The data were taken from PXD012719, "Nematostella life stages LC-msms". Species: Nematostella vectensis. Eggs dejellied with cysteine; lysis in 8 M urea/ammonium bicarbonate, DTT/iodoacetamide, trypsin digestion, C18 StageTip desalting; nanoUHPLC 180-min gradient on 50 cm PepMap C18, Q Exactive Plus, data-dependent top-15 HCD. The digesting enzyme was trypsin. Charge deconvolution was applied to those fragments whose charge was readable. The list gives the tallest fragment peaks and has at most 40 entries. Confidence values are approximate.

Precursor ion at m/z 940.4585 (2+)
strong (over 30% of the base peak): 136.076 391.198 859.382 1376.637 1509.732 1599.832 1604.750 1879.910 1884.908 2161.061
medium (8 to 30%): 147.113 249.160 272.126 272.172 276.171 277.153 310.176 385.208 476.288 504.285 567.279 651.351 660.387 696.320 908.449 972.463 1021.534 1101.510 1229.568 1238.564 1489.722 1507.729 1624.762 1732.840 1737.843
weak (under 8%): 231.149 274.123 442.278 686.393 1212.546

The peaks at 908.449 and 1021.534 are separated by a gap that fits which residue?
The gap equals 113.085 and corresponds to leucine or isoleucine (L/I), which has a residue mass of 113.084.

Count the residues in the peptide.
14 residues long.

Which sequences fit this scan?
FKDIFQEIYEQEYK
Posterior probability: 0.99

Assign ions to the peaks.
136.076 Imm-Y
147.113 y1+
249.160 IY-CO internal
276.171 b2+
277.153 IY internal
310.176 y2+
391.198 b3+
476.288 a4+
504.285 b4+
567.279 y4+
651.351 b5+
696.320 y5+
859.382 y6+
908.449 b7+
972.463 y7+
1021.534 b8+
1101.510 y8+
1212.546 y9-NH3+
1229.568 y9+
1376.637 y10+
1489.722 y11+
1604.750 y12+
1732.840 y13+
1879.910 p+

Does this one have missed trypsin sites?
1 (after K2).

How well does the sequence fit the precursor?
Expected m/z 940.4593; deviation -0.8 ppm.

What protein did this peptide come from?
Isocitrate dehydrogenase [NADP] (NEMVEDRAFT_v1g185113, A7S378), residues 222 to 235.

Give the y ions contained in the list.
y1, y2, y4, y5, y6, y7, y8, y9, y10, y11, y12 and y13.